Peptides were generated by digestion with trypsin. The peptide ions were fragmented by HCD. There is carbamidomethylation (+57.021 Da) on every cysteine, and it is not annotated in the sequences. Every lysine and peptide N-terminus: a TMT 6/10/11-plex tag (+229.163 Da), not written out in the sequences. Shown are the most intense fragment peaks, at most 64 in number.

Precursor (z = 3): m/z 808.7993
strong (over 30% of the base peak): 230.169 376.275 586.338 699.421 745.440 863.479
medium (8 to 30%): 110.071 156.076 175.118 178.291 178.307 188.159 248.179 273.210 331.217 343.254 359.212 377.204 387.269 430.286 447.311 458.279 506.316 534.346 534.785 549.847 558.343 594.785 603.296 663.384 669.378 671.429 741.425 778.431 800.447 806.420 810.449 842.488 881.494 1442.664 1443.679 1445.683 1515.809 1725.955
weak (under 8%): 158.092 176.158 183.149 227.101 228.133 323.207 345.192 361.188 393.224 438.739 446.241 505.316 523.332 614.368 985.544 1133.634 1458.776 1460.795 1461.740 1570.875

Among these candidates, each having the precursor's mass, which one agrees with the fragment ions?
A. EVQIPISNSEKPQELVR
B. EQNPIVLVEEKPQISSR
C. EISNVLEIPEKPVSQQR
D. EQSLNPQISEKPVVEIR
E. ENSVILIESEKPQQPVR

Option A.

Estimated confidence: very strong, 99%
Interpreted peaks: 175.118 is y(1), 387.269 is y(3), 741.425 is y(6), 549.847 is y(7)++, 614.368 is y(8)++, 1515.809 is y(11), 1725.955 is y(13), 863.479 is y(13)++, 359.212 is b(1), 458.279 is b(2), 586.338 is b(3), 699.421 is b(4), 842.488 is b(11)++, 158.092 is y(1)-NH3, 331.217 is a(1), 430.286 is a(2), 558.343 is a(3), 671.429 is a(4), 230.169 is intact tag